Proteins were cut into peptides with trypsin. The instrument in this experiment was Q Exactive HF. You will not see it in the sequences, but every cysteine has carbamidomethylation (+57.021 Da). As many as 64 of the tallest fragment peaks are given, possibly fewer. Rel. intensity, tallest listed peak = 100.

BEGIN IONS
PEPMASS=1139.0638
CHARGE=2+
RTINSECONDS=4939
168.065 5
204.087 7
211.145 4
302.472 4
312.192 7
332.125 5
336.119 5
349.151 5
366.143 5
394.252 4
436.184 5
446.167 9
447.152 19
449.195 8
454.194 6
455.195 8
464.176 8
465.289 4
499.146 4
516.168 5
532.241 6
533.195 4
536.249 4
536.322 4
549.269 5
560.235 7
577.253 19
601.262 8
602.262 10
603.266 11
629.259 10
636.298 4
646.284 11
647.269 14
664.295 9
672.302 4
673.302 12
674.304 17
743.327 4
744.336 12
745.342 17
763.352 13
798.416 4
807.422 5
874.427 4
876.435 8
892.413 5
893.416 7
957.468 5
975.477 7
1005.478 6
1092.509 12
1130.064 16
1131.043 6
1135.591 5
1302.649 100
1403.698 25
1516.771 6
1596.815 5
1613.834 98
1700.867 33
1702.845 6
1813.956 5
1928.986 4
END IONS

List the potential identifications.
QGYDLSPLTPLSELSVQCNR, probability 99%

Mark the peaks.
int PL = 211.145 | int PLT = 312.192 | b3-NH3 = 332.125 | int GYD = 336.119 | b3 = 349.151 | a4 = 436.184 | b4-H2O = 446.167 | b4-NH3 = 447.152 | y3 = 449.195 | b4 = 464.176 | a5 = 549.269 | b5-NH3 = 560.235 | b5 = 577.253 | a6 = 636.298 | b6-H2O = 646.284 | b6-NH3 = 647.269 | b6 = 664.295 | b7-H2O = 743.327 | y6-H2O = 745.342 | y6 = 763.352 | y14-H2O^2 = 798.416 | y14^2 = 807.422 | b8 = 874.427 | y7 = 876.435 | b9-H2O = 957.468 | b9 = 975.477 | y8 = 1005.478 | y9 = 1092.509 | prec-H2O^2 = 1130.064 | y11 = 1302.649 | y12 = 1403.698 | y13 = 1516.771 | y14-NH3 = 1596.815 | y14 = 1613.834 | b16 = 1700.867 | y16 = 1813.956 | y17 = 1928.986

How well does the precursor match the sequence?
Calculated m/z 1139.0626 implies an error of +1.0 ppm.

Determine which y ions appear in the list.
y3, y6, y7, y8, y9, y11, y12, y13, y14, y16 and y17.